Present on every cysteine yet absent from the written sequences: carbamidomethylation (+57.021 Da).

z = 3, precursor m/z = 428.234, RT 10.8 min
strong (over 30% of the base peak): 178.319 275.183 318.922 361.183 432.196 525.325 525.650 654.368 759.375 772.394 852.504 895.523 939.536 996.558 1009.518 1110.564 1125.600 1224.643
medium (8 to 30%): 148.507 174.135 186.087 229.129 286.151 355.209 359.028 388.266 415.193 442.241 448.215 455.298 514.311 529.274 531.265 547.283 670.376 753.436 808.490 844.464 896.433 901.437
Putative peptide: RTLHEVVSGER (confidence 0.99)
Molecular formula: C53H91N19O18
Calculated monoisotopic mass: 1281.6789 Da
Explained intensity: 63%
Annotated peaks:
- 1125.600: c10
- 759.375: z7
- 525.325: c4
- 852.504: c7
- 432.196: z4
- 939.536: c8
- 654.368: c5
- 1009.518: z9
- 275.183: c2
- 361.183: y3
- 996.558: c9
- 1110.564: z10
- 896.433: z8
- 388.266: c3
- 448.215: y4
- 547.283: y5
- 531.265: z5
- 174.135: c1
- 286.151: y2-H2O
- 529.274: y5-H2O
- 753.436: c6

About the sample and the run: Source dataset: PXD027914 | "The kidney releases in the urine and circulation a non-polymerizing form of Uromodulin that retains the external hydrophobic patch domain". The digest was prepared with trypsin. Fragmentation by EThcD.